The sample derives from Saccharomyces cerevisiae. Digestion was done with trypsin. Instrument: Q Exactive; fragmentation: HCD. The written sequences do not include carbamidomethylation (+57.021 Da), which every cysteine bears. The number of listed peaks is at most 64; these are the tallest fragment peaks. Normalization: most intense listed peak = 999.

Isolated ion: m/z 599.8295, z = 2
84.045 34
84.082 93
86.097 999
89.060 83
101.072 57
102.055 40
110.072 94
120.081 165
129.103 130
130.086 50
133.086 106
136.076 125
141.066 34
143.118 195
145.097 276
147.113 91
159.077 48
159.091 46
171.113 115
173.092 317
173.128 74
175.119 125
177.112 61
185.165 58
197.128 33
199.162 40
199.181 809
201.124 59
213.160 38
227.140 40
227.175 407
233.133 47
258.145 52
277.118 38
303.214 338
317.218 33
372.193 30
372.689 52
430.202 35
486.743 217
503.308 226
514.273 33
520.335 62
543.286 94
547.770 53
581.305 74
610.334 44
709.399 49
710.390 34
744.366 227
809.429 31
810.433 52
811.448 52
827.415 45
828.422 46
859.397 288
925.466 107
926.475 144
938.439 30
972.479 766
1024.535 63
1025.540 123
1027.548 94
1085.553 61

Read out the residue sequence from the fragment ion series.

The 2+ precursor at m/z 599.8295 corresponds to a neutral mass of 1197.644 Da.

y-ion ladder, read starting at the C-terminus, from H2O plus a proton (19.018):
y1 175.119: +156.101 = R
y2 303.214: +128.095 = K
y4 581.305: +278.091 = tentatively D + Y, or F + M, or M + M(+15.99), order unknown
y5 744.366: +163.061 = Y
y6 859.397: +115.031 = D
y7 972.479: +113.082 = L/I
y8 1085.553: +113.074 = L/I
The gap from the last y ion to the whole peptide (MH+) is 113.10, which corresponds to L/I

Beginning at a proton (1.007), read the b ions from the N-terminus:
b2 227.175: +226.168 = maybe L/I + L/I
b 1024.535: +797.360 = a gap (residues unknown)
Subtracting water and the last b ion from MH+: 156.11 = R

Reading, N- to C-terminus: LLLDY[278.091 Da]KR (unresolved stretches are given as masses). Each L may be isoleucine.

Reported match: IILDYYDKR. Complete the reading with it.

278.091: YD, 278.090 by calculation
The whole peptide comes to 1197.639 Da, against 1197.644 measured.

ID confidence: high
Marked peaks: 86.10 is immonium L/I, 199.18 is a2, 972.48 is y7, 227.18 is b2, 303.21 is y2, 859.40 is y6, 744.37 is y5, 486.74 is y7++, 175.12 is y1, 136.08 is immonium Y, 543.29 is y8++, 84.08 is immonium K-NH3, 581.31 is y4, 1024.54 is b8, 1085.55 is y8, 372.69 is y5++, 430.20 is y6++